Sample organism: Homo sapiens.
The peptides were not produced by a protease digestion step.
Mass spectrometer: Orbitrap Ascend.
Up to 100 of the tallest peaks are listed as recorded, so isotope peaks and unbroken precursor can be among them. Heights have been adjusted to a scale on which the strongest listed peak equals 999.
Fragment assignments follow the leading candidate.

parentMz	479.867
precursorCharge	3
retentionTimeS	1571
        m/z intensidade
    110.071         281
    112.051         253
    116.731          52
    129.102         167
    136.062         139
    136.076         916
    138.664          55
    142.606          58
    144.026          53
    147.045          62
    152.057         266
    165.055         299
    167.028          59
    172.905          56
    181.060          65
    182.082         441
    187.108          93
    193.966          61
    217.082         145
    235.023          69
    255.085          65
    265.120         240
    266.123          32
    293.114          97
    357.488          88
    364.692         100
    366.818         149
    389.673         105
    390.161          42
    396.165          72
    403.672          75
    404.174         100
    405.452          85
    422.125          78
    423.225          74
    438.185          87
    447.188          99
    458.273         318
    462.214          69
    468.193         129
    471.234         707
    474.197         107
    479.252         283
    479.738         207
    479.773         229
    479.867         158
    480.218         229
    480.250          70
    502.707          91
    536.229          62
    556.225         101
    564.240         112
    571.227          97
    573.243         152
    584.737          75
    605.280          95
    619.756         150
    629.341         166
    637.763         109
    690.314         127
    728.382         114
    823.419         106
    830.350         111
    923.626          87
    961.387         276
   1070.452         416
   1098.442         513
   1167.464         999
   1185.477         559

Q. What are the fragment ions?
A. 182.082 = y1 | 573.243 = y9²⁺ | 637.763 = y10²⁺ | 293.114 = b2 | 830.350 = b6 | 961.387 = b7 | 1098.442 = b8 | 1185.477 = b9 | 564.240 = y9-H2O²⁺ | 1167.464 = b9-H2O | 619.756 = b10-H2O²⁺ | 265.120 = a2 | 1070.452 = a8 | 474.197 = p-NH3³⁺ | 479.867 = p³⁺ | 110.071 = immonium H | 136.076 = immonium Y | 266.123 = a2 iso1

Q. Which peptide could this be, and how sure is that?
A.
- YEHERDMHSAY (prob. 99%)

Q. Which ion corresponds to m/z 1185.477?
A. The peak at m/z 1185.477 belongs to b9, i.e. the first 9 residues (YEHERDMHS), charge 1+.